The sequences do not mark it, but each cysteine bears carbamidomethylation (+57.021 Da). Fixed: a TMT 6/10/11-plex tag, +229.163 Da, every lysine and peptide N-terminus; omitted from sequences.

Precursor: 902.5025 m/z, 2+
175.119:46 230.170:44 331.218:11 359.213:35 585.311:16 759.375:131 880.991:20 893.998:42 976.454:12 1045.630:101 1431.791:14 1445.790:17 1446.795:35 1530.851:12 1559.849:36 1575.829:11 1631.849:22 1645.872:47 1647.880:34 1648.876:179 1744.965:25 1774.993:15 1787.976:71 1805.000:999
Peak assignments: 175.12 = y1 +R, 585.31 = y5, 759.38 = y7 +SS, 1445.79 = y11, 359.21 = b1 +E, 1045.63 = b5, 331.22 = a1, 894.00 = p-NH3 2+, 230.17 = tag ion
Interpretation: ELKTDSSPNQAR
Estimated confidence: 0.90
Modified residues: only the fixed ones
Chemical formula: C70[13C]8H132N20[15N]2O26
Theoretical neutral mass: 1802.9892 Da
Mass error: +0.7 ppm
Explained intensity: 22%
Bonds covered: 4 of 11
Protein match: Polypyrimidine tract-binding protein 1 (PTBP1, P26599)
Location: 135-146
Protein's organism: Homo sapiens
Order taken from the database: L2-D5, P8-A11

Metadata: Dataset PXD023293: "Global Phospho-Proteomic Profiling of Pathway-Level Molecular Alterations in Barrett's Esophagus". Biological source: Homo sapiens. Conditions of this sample: material: esophageal biopsy; multiplexed: Barrett's esophagus, paired adjacent normal and non-Barrett's control biopsies. The protein sample was treated with trypsin for digestion. The experiment used Q Exactive HF-X as its mass spectrometer. Charge deconvolution was applied to those fragments whose charge was readable.